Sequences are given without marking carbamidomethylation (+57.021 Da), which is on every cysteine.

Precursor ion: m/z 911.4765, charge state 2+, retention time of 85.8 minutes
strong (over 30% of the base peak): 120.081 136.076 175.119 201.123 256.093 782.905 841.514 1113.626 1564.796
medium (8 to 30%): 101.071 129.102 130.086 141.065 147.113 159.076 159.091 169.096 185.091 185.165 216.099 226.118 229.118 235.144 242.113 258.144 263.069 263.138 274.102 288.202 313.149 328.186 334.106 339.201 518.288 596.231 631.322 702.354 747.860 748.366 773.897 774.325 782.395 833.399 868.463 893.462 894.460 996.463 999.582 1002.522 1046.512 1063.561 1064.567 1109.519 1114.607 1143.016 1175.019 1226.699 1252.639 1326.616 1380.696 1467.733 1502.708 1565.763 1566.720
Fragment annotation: 175.119 [y1] | 288.202 [y2] | 518.288 [y4] | 841.514 [y7] | 999.582 [y9] | 1113.626 [y10] | 1226.699 [y11] | 263.138 [b2] | 596.231 [b5] | 235.144 [a2] | 334.106 [internal ADM[Oxidation]] | 136.076 [imm Y]
Interpretation: YVADM[Oxidation]INSAPLLETLR
ID confidence: very high, 99%
Error: +2.3 ppm | Neutral mass: 1820.938 Da | Order not fixed by the main ion series: Y1-V2, A3-M5, S8-A9, P10-L12, E13-T14

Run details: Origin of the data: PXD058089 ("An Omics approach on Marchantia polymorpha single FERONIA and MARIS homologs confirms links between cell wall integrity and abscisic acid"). Species sampled: Marchantia polymorpha. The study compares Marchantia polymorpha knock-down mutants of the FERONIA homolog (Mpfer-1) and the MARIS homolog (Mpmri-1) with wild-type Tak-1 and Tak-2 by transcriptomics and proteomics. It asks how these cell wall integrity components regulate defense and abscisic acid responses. Experimental condition: run type: fraction series; material: thallus with rhizoids; pooled conditions: Tak-1, Tak-2, Mpfer-1, Mpmri-1; extract: strong cation exchange fractionation; fraction: SCX fraction 7. Proteolysis was carried out with trypsin. The instrument was Q Exactive Plus, and the fragmentation method was HCD.